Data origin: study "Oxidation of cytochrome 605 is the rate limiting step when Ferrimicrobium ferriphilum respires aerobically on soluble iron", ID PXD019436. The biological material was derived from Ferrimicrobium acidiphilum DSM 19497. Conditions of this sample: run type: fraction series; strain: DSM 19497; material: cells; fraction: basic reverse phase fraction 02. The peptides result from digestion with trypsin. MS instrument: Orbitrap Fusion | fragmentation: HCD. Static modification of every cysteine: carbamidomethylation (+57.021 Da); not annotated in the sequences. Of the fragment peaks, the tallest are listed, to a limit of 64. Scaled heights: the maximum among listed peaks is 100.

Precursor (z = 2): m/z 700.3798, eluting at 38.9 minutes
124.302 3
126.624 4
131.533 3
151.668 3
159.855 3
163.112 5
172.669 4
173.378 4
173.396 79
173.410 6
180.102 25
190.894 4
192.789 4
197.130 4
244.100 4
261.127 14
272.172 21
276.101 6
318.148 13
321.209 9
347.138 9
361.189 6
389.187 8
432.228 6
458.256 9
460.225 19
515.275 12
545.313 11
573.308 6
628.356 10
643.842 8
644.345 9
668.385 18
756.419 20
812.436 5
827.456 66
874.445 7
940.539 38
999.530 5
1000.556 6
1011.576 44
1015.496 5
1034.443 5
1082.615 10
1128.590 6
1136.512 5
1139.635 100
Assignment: IM(+15.99)GAAIAQLGWPR [0.99]
Molecular formula: C63H102N18O16S | Precursor mass error: +0.6 ppm | Intensity explained: 70% | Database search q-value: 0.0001 | Species: Ferrimicrobium acidiphilum | Measured neutral mass: 1398.745 Da | Order not fixed by the main ion series: P12-R13
Peak labels:
ion	m/z
y11	1139.635
y7	827.456
y9	1011.576
y8	940.539
y2	272.172
y6	756.419
b5	460.225
prec-CH4SO(2+)	668.385
b2	261.127
b3	318.148
y4	515.275
a6	545.313
y10	1082.615
y5	628.356
int. M(+15.99)GAA	347.138
y3	458.256
b7	644.345
b4	389.187
y12(2+)	643.842
a4	361.189
int. M(+15.99)GA	276.101
b6	573.308
a5	432.228
b11	1128.590
b2-CH4SO	197.130